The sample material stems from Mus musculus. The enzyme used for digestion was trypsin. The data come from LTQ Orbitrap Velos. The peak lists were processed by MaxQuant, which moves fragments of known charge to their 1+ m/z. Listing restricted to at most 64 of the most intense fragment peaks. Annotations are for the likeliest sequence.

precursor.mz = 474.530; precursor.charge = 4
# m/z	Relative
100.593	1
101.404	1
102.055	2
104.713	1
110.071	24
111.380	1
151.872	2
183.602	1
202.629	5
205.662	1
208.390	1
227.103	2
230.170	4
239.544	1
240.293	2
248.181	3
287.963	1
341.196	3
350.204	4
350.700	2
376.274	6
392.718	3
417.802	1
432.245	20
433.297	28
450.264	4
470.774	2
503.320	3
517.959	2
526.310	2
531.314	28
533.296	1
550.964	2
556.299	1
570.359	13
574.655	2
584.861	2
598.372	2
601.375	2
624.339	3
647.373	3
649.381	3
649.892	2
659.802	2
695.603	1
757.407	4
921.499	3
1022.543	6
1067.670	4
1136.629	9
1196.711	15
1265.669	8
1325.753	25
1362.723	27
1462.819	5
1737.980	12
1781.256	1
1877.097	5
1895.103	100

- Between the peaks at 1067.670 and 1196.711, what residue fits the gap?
  A gap of 129.041 fits glutamate (E), residue mass 129.043.

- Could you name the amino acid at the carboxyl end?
  K, lysine.

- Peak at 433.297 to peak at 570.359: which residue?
  The peaks are 137.062 apart, matching histidine (H) with residue mass 137.059.

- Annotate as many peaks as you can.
  102.055 [immonium E]; 110.071 [immonium H]; 230.170 [intact tag]; 341.196 [y4-H2O++]; 350.204 [y4++]; 376.274 [y1]; 433.297 [y2]; 570.359 [y3]; 1067.670 [b5]; 1196.711 [b6]; 1325.753 [b7]; 1462.819 [b8]; 1895.103 [precursor]

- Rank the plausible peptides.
  (tmt)-FK(tmt)YGIEEHGK(tmt)
Match confidence: 99%

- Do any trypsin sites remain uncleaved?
  1 left uncut: after K2.

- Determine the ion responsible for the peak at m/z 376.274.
  It is y1 at m/z 376.274: the last residue (K), charge 1+.